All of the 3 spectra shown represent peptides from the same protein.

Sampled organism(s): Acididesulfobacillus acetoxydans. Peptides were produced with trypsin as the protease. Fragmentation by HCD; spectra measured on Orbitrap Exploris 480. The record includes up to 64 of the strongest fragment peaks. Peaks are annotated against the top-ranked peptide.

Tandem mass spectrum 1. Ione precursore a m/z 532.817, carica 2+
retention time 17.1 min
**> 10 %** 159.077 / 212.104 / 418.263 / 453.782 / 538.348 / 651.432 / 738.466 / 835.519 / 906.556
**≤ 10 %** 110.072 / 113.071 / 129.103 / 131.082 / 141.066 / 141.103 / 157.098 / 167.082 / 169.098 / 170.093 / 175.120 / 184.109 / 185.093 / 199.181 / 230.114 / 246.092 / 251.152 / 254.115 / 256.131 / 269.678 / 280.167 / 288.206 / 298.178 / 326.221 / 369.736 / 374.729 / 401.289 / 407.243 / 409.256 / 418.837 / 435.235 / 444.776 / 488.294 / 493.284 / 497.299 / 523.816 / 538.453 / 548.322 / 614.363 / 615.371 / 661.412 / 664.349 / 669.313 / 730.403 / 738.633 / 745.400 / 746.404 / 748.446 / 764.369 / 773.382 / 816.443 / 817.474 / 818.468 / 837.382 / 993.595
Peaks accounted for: [(110.072, "imm(H)"), (131.082, "a2"), (141.066, "b2-H2O"), (141.103, "internal-AP-CO"), (157.098, "internal-PS-CO"), (159.077, "b2"), (167.082, "internal-PS-H2O"), (169.098, "internal-AP"), (175.120, "y1"), (185.093, "internal-PS"), (212.104, "b3-H2O"), (230.114, "b3"), (251.152, "internal-LH"), (256.131, "internal-SAP"), (280.167, "internal-PSL-H2O"), (288.206, "y2"), (298.178, "internal-PSL"), (326.221, "y5++"), (369.736, "y6++"), (401.289, "y3"), (409.256, "y7-H2O++"), (418.263, "y7++"), (435.235, "internal-PSLH"), (444.776, "y8-H2O++"), (453.782, "y8++"), (488.294, "y9-H2O++"), (497.299, "y9++"), (523.816, "precursor-H2O++"), (538.348, "y4"), (548.322, "internal-PSLHI"), (651.432, "y5"), (664.349, "b7"), (738.466, "y6"), (835.519, "y7"), (906.556, "y8"), (993.595, "y9")]
Best hit: ASAPSLHILR (confident, 99%)

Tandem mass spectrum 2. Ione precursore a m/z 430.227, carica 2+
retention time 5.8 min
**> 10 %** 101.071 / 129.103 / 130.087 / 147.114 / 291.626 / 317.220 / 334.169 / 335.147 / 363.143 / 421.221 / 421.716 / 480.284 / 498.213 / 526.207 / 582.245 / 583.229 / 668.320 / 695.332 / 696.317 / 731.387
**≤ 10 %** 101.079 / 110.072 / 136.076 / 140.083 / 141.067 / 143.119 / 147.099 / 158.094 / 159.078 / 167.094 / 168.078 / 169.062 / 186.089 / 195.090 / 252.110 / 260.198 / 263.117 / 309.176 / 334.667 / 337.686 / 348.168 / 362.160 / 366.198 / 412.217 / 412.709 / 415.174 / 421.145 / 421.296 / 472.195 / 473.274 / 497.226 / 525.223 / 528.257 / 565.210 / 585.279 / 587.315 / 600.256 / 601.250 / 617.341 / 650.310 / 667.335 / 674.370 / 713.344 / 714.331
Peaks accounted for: [(101.071, "a1"), (110.072, "imm(H)"), (129.103, "y1-H2O"), (130.087, "y1-NH3"), (136.076, "imm(Y)"), (147.114, "y1"), (158.094, "a2"), (167.094, "internal-GH-CO"), (168.078, "b2-H2O"), (169.062, "b2-NH3"), (186.089, "b2"), (195.090, "internal-GH"), (252.110, "internal-GGH"), (260.198, "y2"), (263.117, "b5-H2O++"), (291.626, "b6-H2O++"), (309.176, "y5++"), (317.220, "y3"), (337.686, "y6++"), (348.168, "b7-H2O++"), (362.160, "b4-H2O"), (363.143, "b4-NH3"), (366.198, "y7++"), (415.174, "internal-GGHY"), (421.221, "precursor-H2O++"), (421.716, "precursor-NH3++"), (480.284, "y4"), (525.223, "b5-H2O"), (526.207, "b5-NH3"), (582.245, "b6-H2O"), (583.229, "b6-NH3"), (600.256, "b6"), (617.341, "y5"), (674.370, "y6"), (695.332, "b7-H2O"), (696.317, "b7-NH3"), (713.344, "b7"), (731.387, "y7")]
Best hit: QGGHYGIK (confident, 99%)

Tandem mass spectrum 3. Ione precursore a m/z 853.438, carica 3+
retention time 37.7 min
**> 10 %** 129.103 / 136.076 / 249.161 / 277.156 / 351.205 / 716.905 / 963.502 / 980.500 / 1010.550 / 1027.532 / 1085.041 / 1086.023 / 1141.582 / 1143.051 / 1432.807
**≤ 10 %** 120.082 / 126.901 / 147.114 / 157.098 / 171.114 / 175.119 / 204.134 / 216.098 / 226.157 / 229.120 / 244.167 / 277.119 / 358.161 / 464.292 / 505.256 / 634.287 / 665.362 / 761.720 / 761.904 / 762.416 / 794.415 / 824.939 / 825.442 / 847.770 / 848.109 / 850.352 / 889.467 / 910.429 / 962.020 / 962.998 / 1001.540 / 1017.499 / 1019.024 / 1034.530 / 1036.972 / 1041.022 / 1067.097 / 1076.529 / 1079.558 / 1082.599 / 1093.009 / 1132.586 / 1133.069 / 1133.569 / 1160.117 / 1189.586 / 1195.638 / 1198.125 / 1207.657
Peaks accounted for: [(120.082, "imm(F)"), (129.103, "y1-H2O"), (136.076, "imm(Y)"), (147.114, "y1"), (204.134, "y2"), (226.157, "internal-PK"), (229.120, "internal-LD"), (249.161, "a2"), (277.119, "internal-EF"), (277.156, "b2"), (351.205, "y3"), (358.161, "internal-LDE"), (464.292, "y4"), (665.362, "y6"), (716.905, "y12++"), (794.415, "y7"), (824.939, "y14++"), (825.442, "y14++ 13C"), (847.770, "precursor-NH3+++"), (848.109, "precursor-NH3+++ 13C"), (889.467, "y15++"), (910.429, "b7"), (962.998, "y16++"), (963.502, "y16++ 13C"), (980.500, "y8"), (1019.024, "y17-NH3++"), (1027.532, "y17++"), (1076.529, "y18-NH3++"), (1079.558, "y9"), (1085.041, "y18++"), (1132.586, "y19-H2O++"), (1133.069, "y19-NH3++"), (1133.569, "y19-NH3++ 13C"), (1141.582, "y19++"), (1189.586, "y20-NH3++"), (1198.125, "y20++"), (1207.657, "y10"), (1432.807, "y12")]
Best hit: YILDEFETDPKKVWESNIFGK (confident, 99%)

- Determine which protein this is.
  Stage IV sporulation protein A (DEACI_2607, A0A8S0Y3G1).

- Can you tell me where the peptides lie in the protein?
  QGGHYGIK (387-394), ASAPSLHILR (397-406), YILDEFETDPKKVWESNIFGK (429-449).

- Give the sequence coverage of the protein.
  Covered residues: 39/494 (8%).